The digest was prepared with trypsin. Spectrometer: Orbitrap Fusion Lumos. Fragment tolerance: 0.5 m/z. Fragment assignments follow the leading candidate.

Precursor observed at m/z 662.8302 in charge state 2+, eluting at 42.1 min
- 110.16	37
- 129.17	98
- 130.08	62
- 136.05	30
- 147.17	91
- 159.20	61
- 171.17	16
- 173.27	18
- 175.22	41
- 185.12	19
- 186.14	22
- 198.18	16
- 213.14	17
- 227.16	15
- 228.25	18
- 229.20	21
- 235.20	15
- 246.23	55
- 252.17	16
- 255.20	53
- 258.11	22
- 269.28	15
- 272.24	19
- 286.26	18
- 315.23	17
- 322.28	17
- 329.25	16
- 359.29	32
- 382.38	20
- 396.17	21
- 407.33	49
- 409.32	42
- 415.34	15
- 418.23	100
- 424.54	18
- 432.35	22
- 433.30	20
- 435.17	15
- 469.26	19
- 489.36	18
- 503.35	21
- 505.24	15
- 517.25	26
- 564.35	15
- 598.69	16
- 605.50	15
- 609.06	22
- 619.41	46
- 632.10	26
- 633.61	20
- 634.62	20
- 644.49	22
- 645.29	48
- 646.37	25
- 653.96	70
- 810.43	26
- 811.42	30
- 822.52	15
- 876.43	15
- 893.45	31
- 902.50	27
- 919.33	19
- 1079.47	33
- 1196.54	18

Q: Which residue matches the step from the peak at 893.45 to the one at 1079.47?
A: The interval measures 186.02 and matches tryptophan (W), residue mass 186.08.

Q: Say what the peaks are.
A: 147.17 [y1+]; 246.23 [y2+]; 432.35 [y3+]; 503.35 [y4+]; 1196.54 [y10+]; 186.14 [b2+]; 315.23 [b3+]; 822.52 [b7+]; 893.45 [b8+]; 1079.47 [b9+]; 129.17 [y1-H2O+]; 228.25 [y2-H2O+]; 229.20 [y2-NH3+]; 415.34 [y3-NH3+]; 876.43 [b8-NH3+]; 653.96 [p-H2O++]; 136.05 [imm(Y)]; 159.20 [imm(W)]

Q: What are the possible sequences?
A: KGETYNEAWVK
How sure: high
Lower-ranked matches: -

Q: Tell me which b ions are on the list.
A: b2, b3, b7, b8 and b9.